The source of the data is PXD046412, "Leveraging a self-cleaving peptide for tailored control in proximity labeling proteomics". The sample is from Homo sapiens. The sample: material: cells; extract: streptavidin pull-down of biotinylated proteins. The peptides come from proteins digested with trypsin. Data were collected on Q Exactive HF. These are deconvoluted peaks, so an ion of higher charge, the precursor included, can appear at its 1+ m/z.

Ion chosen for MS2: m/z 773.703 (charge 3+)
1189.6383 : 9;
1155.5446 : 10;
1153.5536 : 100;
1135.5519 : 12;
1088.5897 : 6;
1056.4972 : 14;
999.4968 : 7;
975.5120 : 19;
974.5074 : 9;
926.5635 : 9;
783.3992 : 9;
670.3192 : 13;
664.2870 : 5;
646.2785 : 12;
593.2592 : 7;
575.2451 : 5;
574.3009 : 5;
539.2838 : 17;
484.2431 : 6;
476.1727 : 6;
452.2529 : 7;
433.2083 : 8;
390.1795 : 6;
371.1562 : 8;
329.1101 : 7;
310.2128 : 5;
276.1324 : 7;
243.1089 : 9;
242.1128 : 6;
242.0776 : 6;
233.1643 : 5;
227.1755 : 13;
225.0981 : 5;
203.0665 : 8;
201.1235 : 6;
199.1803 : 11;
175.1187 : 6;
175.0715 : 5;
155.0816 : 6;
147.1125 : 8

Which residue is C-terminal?
Lysine, K.

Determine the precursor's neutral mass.
(m/z − 1.00728) × 3 = 2318.087 Da.

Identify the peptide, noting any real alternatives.
DSGSFVAFQNIPGSELMSSFAK
Reliability: 99%
Alternatives: none found

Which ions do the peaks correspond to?
- 147.11: y(1)+
- 155.08: internal PG
- 175.07: a(2)+
- 201.12: y(2)-NH3+
- 203.07: b(2)+
- 242.08: b(3)-H2O+
- 242.11: internal PGS
- 243.11: internal QN
- 276.13: internal FQ
- 329.11: b(4)-H2O+
- 371.16: internal PGSE
- 390.18: internal FQN
- 452.25: y(4)+
- 476.17: b(5)-H2O+
- 484.24: internal PGSEL
- 539.28: y(5)+
- 575.25: b(6)-H2O+
- 593.26: b(6)+
- 646.28: b(7)-H2O+
- 664.29: b(7)+
- 670.32: y(6)+
- 783.40: y(7)+
- 999.50: y(9)+
- 1056.50: y(10)+
- 1135.55: y(11)-H2O+
- 1153.55: y(11)+

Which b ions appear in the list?
b2, b6 and b7.

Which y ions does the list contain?
y1, y4, y5, y6, y7, y9, y10 and y11.